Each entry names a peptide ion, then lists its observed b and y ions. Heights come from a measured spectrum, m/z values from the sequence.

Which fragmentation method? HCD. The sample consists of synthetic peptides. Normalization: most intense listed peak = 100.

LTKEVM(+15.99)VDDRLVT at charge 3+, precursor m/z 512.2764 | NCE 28
120.066 46 y1
215.139 18 b2
219.134 5 y2
343.234 2 b3
359.690 25 y6 2+
409.228 4 b7 2+
466.742 3 b8 2+
472.277 6 b4
482.742 1 y8 2+
488.319 6 y4
571.345 15 b5
602.306 35 b10 2+
603.346 31 y5
658.848 62 b11 2+
660.845 58 y11 2+
708.382 37 b12 2+
711.369 100 y12 2+
718.380 77 b6
817.441 40 y7
932.476 2 b8
964.477 5 y8
1063.545 4 y9
1192.588 5 y10

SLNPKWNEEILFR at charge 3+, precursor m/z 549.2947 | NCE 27
175.119 4 y1
201.123 37 b2
218.139 2 y3 2+
274.681 3 y4 2+
315.166 7 b3
322.187 15 y2
435.271 36 y3
485.243 2 b8 2+
548.355 35 y4
549.764 3 b9 2+
617.833 25 y9 2+
666.359 93 y10 2+
677.398 23 y5
723.380 100 y11 2+
726.393 2 b6
806.441 8 y6
840.436 4 b7
920.484 10 y7
969.479 7 b8
1098.521 8 b9
1106.563 19 y8

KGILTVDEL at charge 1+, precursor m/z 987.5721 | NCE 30
299.208 43 b3
412.292 100 b4
475.240 7 y4
513.340 43 b5
612.408 79 b6
727.435 73 b7
856.477 54 b8

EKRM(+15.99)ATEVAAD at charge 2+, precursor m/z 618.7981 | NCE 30
134.045 10 y1
205.082 36 y2
276.119 16 y3
375.187 6 y4
431.708 18 b7 2+
481.242 46 b8 2+
516.761 100 b9 2+
552.279 55 b10 2+
554.277 3 y10 2+
561.281 4 b4
632.318 4 b5
733.366 4 b6
862.409 17 b7
961.477 29 b8
1032.514 25 b9

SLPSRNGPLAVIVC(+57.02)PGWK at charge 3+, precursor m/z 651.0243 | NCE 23
147.113 4 y1
201.123 20 b2
373.686 3 y6 2+
430.228 7 y7 2+
461.759 3 b9 2+
479.763 5 y8 2+
487.266 8 y4
497.277 18 b10 2+
546.812 24 b11 2+
603.354 11 b12 2+
647.297 18 y5
652.888 3 b13 2+
712.374 1 b7
746.365 39 y6
783.932 1 y14 2+
827.448 3 y15 2+
859.449 35 y7
875.975 100 y16 2+
922.510 3 b9
958.518 13 y8
993.548 8 b10
1029.555 5 y9
1092.616 8 b11

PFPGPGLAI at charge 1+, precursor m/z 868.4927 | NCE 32
245.128 8 b2
399.203 3 b4
470.297 24 y5
527.319 7 y6
553.277 1 b6
624.372 100 y7
666.361 5 b7
737.398 4 b8
771.440 9 y8